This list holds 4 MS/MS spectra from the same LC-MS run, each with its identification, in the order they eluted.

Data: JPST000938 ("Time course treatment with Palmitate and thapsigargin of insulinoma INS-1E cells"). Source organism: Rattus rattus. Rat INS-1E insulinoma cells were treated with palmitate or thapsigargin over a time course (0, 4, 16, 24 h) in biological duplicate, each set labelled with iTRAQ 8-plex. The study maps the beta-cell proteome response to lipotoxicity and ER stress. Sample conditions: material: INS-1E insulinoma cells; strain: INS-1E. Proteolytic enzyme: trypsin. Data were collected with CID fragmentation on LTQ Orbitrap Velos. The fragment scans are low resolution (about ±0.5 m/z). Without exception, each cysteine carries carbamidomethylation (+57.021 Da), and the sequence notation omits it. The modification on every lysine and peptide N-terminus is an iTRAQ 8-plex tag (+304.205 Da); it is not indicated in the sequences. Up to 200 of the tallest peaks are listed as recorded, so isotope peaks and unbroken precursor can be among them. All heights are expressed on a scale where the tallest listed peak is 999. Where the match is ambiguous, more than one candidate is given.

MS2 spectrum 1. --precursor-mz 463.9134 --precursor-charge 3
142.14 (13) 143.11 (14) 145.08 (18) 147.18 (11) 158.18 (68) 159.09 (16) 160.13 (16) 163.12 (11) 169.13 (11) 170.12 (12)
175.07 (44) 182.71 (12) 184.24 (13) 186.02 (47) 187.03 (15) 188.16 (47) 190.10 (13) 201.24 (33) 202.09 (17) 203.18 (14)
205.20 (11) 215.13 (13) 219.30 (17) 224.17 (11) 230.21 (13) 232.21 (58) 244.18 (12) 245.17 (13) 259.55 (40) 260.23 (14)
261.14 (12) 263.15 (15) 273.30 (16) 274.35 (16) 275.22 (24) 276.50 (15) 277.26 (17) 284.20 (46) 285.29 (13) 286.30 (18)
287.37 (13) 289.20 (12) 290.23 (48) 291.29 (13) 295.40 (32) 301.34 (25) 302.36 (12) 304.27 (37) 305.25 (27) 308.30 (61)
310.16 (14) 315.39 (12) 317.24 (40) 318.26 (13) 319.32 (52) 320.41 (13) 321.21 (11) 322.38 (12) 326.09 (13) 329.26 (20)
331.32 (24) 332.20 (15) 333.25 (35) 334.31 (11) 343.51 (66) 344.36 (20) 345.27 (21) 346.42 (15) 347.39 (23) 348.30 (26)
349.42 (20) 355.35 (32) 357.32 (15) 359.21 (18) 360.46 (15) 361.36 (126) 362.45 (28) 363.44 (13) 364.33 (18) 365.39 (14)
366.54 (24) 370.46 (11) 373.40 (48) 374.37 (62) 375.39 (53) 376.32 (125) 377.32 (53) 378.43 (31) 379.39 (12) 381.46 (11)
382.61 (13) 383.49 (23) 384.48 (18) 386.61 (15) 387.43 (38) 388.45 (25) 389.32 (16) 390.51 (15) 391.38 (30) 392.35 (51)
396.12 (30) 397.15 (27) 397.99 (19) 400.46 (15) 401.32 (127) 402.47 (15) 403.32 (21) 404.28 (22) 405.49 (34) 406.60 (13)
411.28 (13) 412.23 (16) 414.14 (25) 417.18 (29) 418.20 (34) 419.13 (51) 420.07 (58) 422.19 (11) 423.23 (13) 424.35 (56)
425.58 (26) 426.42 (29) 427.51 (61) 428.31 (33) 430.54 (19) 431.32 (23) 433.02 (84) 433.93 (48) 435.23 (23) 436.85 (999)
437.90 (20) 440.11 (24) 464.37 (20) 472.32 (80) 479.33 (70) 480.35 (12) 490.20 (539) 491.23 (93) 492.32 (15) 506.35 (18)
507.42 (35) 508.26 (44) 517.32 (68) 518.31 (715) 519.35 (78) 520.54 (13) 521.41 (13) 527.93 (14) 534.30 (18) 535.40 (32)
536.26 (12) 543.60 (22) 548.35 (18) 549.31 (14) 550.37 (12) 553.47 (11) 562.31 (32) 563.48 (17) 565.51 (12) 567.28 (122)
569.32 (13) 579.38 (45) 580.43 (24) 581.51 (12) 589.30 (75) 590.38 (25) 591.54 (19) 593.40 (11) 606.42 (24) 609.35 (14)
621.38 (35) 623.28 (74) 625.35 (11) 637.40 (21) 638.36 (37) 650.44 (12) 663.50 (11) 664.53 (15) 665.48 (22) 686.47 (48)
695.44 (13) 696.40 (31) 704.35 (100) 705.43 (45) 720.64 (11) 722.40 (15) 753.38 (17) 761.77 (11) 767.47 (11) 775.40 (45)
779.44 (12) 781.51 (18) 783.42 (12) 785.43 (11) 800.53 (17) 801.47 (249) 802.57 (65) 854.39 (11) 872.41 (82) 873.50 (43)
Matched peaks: 175.07 y1, 433.02 y3, 490.20 y4, 589.30 y5, 704.35 y6, 775.40 y7, 872.41 y8, 436.85 y8++, 472.32 y9++, 376.32 b1, 518.31 b3, 686.47 b5, 801.47 b6, 401.32 b6++, 348.30 a1, 491.23 y4 isotope, 519.35 b3 isotope, 590.38 y5 isotope, 705.43 y6 isotope, 802.57 b6 isotope, 873.50 y8 isotope
Leading candidate: AAAPADVGEER, almost certain, 99%
Formula: C51[13C]7H96N17[15N]O21
Residues whose order the peaks leave open: none

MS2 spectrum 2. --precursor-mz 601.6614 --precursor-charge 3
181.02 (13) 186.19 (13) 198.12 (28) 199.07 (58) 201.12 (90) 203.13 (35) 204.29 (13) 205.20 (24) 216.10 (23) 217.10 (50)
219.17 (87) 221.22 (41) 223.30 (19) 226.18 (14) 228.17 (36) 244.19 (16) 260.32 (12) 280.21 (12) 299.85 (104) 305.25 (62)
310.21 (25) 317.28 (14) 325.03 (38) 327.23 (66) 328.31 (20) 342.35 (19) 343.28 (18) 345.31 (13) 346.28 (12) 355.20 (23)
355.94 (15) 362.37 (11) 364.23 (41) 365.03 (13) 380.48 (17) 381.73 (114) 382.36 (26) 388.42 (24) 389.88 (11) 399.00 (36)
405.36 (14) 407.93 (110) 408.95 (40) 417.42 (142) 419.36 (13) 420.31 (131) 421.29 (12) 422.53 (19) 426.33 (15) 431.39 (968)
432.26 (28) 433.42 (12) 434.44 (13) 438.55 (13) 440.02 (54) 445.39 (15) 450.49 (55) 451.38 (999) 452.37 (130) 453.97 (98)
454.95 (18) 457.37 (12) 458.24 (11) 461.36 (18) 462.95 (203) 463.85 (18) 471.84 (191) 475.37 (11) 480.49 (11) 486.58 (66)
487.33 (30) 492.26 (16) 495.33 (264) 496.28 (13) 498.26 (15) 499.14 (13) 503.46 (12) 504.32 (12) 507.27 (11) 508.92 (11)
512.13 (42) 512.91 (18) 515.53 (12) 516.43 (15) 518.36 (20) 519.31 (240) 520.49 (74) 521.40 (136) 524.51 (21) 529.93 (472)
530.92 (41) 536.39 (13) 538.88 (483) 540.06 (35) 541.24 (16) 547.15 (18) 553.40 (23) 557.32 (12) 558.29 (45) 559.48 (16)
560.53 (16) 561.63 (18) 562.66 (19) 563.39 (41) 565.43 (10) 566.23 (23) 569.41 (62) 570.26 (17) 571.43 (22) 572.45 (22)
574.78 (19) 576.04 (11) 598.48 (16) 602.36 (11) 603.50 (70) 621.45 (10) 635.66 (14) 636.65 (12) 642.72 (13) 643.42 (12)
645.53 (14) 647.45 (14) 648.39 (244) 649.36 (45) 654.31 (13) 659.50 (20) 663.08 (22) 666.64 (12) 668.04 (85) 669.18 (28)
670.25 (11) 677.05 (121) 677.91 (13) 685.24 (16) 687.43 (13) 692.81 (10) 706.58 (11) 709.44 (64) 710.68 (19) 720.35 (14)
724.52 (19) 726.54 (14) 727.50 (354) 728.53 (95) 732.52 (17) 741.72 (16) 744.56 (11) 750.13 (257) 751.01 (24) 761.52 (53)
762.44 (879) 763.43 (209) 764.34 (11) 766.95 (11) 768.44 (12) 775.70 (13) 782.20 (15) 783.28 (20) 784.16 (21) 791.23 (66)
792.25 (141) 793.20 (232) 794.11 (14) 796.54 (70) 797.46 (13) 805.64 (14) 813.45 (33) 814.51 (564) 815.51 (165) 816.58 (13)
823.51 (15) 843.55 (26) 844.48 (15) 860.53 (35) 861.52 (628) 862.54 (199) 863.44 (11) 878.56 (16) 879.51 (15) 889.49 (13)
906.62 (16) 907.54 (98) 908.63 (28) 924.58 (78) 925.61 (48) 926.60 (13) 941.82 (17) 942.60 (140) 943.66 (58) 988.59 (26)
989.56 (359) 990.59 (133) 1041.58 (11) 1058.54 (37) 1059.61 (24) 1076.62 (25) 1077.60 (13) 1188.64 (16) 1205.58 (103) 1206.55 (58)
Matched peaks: 451.38 y1, 299.85 y2++, 727.50 y3, 814.51 y4, 407.93 y4++, 942.60 y5, 471.84 y5++, 521.40 y6++, 420.31 b1, 519.31 b2, 648.39 b3, 762.44 b4, 381.73 b4++, 861.52 b5, 431.39 b5++, 989.56 b6, 495.33 b6++, 1076.62 b7, 538.88 b7++, 1205.58 b8, 677.05 b9++, 709.44 y3-H2O, 796.54 y4-H2O, 924.58 y5-H2O, 462.95 y5-H2O++, 843.55 b5-H2O, 529.93 b7-H2O++, 668.04 b9-H2O++, 421.29 b1 isotope, 452.37 y1 isotope, 520.49 b2 isotope, 649.36 b3 isotope, 728.53 y3 isotope, 763.43 b4 isotope, 797.46 y4-H2O isotope, 815.51 y4 isotope, 844.48 b5-H2O isotope, 862.54 b5 isotope, 925.61 y5-H2O isotope, 943.66 y5 isotope, 990.59 b6 isotope, 1077.60 b7 isotope, 1206.55 b8 isotope
Leading candidate: DVENVQSEFK, almost certain, 99%
Formula: C65[13C]14H127N19[15N]2O26
Residues whose order the peaks leave open: none

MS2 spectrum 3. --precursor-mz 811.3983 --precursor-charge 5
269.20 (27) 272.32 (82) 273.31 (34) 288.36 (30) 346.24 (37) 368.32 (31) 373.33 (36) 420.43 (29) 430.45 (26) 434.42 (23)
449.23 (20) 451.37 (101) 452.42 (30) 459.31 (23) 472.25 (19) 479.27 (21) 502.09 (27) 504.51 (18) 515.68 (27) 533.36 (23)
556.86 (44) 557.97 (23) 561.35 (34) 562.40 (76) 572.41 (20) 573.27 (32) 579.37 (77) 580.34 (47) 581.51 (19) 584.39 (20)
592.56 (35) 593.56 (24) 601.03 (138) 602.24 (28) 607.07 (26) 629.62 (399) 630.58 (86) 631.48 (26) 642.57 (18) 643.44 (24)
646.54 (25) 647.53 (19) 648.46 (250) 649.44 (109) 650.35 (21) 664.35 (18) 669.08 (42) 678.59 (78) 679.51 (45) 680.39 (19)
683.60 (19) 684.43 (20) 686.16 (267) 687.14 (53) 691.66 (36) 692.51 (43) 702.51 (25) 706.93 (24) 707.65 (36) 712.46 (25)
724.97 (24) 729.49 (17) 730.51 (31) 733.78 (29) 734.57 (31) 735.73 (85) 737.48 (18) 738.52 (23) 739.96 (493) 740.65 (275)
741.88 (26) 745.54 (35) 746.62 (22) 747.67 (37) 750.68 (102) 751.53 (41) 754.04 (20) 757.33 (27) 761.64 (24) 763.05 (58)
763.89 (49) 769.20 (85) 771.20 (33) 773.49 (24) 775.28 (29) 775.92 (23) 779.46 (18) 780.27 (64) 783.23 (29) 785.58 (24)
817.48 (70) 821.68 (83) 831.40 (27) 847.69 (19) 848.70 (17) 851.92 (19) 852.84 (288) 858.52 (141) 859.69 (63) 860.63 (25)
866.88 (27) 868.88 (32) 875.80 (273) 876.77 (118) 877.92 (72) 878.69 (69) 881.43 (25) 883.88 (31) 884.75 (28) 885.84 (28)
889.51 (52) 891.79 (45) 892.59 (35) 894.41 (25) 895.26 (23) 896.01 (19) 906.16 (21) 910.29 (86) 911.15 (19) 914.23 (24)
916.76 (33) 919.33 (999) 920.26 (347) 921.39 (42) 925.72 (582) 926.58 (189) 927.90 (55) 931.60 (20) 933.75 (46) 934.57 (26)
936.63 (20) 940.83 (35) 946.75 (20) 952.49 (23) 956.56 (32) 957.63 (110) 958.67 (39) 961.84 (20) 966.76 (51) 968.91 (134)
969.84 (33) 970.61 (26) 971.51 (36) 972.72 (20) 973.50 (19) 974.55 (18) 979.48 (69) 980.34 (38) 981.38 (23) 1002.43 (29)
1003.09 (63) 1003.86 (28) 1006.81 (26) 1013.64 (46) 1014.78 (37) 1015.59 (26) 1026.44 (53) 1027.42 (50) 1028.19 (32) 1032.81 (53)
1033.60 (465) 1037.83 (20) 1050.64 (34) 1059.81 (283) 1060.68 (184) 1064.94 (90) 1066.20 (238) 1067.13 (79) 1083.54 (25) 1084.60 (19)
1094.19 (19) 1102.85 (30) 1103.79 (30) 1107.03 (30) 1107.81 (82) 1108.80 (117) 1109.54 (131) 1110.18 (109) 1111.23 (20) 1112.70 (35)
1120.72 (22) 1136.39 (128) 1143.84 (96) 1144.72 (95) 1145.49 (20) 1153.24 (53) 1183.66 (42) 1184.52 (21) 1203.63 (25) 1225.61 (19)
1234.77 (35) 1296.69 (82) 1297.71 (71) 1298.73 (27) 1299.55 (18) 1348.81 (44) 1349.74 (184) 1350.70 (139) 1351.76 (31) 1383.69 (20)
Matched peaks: 601.03 y10++, 629.62 y11++, 686.16 y12++, 750.68 y13++, 875.80 y15++, 919.33 y16++, 968.91 y17++, 735.73 y20+++, 1066.20 y28+++, 533.36 b2, 648.46 b3, 745.54 b4, 858.52 b5, 957.63 b6, 1120.72 b7, 925.72 b13++, 1059.81 b16++, 1143.84 y9 or b18-H2O++, 649.44 b3 isotope, 859.69 b5 isotope, 958.67 b6 isotope
Leading candidate: EVDPLVYNM[Oxidation]SHEDPGNVSYSEIGGLSEQIRELR, almost certain, 98%
Formula: C167[13C]7H274N47[15N]O61S
Residues whose order the peaks leave open: E1-V2, N8-D13, P14-N16, Y19-S20, G24-R33

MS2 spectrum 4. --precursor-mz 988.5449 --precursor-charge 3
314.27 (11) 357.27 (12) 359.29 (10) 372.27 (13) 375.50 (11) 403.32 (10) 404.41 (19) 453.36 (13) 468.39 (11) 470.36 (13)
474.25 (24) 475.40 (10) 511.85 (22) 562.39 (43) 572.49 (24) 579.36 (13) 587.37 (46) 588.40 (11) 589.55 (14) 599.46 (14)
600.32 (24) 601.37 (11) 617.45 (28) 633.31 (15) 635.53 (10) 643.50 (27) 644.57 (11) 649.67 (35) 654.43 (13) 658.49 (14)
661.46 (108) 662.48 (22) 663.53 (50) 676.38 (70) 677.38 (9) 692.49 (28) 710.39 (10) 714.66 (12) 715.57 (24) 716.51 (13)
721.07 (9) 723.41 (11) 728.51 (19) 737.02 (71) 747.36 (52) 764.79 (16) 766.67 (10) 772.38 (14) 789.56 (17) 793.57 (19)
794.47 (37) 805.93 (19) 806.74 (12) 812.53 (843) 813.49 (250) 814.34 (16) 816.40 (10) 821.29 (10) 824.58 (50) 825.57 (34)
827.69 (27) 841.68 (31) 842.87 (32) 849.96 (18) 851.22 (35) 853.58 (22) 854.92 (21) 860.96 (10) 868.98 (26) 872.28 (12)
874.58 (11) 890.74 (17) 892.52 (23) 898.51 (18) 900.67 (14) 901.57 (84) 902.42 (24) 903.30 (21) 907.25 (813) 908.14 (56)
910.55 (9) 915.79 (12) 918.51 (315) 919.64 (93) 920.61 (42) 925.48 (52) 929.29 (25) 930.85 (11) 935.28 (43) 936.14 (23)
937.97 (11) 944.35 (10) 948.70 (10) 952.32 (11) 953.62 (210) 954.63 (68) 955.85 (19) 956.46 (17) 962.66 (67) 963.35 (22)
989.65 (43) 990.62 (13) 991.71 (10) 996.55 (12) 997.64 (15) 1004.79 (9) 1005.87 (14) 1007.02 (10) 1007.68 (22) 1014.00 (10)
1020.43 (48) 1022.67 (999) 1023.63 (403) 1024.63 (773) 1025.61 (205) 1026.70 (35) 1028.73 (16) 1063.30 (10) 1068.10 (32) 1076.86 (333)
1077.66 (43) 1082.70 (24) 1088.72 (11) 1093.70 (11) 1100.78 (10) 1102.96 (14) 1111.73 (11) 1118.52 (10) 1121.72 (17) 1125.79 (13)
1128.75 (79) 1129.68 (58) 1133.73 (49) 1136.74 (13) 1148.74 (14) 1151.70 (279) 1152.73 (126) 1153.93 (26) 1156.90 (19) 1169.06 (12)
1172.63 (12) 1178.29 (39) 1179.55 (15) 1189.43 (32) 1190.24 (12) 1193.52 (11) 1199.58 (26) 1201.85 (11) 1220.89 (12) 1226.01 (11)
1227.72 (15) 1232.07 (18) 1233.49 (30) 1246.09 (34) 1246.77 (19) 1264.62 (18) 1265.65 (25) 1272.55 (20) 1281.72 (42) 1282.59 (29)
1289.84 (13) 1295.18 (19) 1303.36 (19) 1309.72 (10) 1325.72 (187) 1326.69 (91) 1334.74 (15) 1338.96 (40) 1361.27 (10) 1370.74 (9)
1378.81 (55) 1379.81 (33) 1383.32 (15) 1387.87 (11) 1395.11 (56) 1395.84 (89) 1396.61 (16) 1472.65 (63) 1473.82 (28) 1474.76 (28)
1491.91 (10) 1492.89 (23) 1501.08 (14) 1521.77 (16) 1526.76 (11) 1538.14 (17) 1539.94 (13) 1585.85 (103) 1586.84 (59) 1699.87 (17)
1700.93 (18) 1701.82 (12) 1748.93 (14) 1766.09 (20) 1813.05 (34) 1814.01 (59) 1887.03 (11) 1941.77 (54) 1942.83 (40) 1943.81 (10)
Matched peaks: 474.25 y4, 587.37 y5, 715.57 y7, 812.53 y8, 1022.67 y10, 511.85 y10++, 1151.70 y11, 1378.81 y13, 562.39 b3, 661.46 b4, 824.58 b5, 953.62 b6, 1024.63 b7, 1325.72 b10, 1585.85 b12, 1813.05 b14, 907.25 b14++, 1076.86 b17++, 1338.96 b23++, 794.47 y8-H2O, 1133.73 y11-H2O, 643.50 b4-H2O, 588.40 y5 isotope, 644.57 b4-H2O isotope, 662.48 b4 isotope, 716.51 y7 isotope, 813.49 y8 isotope, 825.57 b5 isotope, 954.63 b6 isotope, 1023.63 y10 isotope, 1025.61 b7 isotope, 1152.73 y11 isotope, 1326.69 b10 isotope, 1379.81 y13 isotope, 1586.84 b12 isotope
Leading candidate: VASVYEAPGFFLNLEPIPGALDALR, almost certain, 99%
Formula: C132[13C]7H215N32[15N]O38
Residues whose order the peaks leave open: V1-S3, P8-F10, F11-L12, N13-L14, P16-I17, G19-A20, D22-A23, L24-R25